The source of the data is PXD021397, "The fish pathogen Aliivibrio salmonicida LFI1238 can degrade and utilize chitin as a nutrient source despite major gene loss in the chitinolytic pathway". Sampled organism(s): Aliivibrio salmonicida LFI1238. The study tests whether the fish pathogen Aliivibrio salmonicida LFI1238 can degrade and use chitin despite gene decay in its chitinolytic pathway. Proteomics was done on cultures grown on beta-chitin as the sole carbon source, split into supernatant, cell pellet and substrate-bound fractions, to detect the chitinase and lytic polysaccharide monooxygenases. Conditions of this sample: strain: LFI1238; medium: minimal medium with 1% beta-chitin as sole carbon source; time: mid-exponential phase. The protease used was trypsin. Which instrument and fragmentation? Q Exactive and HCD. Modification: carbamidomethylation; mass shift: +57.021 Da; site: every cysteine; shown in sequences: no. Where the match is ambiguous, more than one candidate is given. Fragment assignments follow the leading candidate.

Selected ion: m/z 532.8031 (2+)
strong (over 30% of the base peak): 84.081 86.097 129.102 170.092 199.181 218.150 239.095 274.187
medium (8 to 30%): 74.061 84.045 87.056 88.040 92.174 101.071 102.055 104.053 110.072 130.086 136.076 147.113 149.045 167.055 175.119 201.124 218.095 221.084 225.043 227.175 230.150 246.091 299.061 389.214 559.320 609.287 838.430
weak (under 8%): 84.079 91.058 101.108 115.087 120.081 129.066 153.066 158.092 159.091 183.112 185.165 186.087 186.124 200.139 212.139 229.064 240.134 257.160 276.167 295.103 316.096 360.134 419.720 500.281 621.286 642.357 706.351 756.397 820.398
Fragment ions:
74.061  imm. T
84.045  imm. E-H2O
84.081  imm. K-NH3
86.097  imm. L/I
88.040  imm. D
101.108  imm. K
102.055  imm. E
120.081  imm. F
129.102  y1-H2O+
130.086  y1-NH3+
147.113  y1+
199.181  a2+
200.139  y2-H2O+
201.124  y2-NH3+
218.150  y2+
227.175  b2+
419.720  y7++
609.287  y5+
838.430  y7+
Top hit: LLTKFEDAK (prob. 0.99)
Formula: C49H81N11O15 | Theoretical neutral mass: 1063.5914 Da | Precursor error: +0.3 ppm | Explained intensity: 49% | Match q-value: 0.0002 | Source protein: Outer membrane protein (VSAL_I0208, B6EPJ0) | Organism: Aliivibrio salmonicida | Precursor neutral mass: 1063.592 Da | Order taken from the database: T3-K4, F5-D7
Probably mixed in: NMNM[+15.9949]GIDVR (2+), giving y1+ 175.119, b2+ 246.091, y2+ 274.187, b3+ 360.134, y3+ 389.214, y5+ 559.320, y6+ 706.351, y7+ 820.398